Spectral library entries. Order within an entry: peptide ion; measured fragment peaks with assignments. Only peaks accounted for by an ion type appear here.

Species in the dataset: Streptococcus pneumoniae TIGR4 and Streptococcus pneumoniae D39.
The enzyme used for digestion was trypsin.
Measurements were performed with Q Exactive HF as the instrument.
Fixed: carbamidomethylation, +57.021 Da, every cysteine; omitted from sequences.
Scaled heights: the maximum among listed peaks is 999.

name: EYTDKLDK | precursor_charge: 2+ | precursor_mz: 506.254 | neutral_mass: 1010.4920
Ion m/z	Intensity	ion
74.061	227	immonium T
86.097	88	immonium L/I
102.055	161	a1
129.102	999	y1-H2O
130.087	367	y1-NH3
136.075	702	immonium Y
147.113	516	y1
217.083	79	internal TD
244.128	178	y2-H2O
262.139	379	y2
265.118	858	a2
275.100	129	b2-H2O
327.165	92	internal TDK-H2O
345.175	124	internal TDK
357.214	110	y3-H2O
360.201	158	y6^2+
375.222	348	y3
441.728	76	y7^2+
458.258	179	internal TDKL
497.243	169	precursor-H2O^2+
503.328	241	y4
600.334	66	y5-H2O
618.337	158	y5
719.385	261	y6
END
Posterior probability: 0.99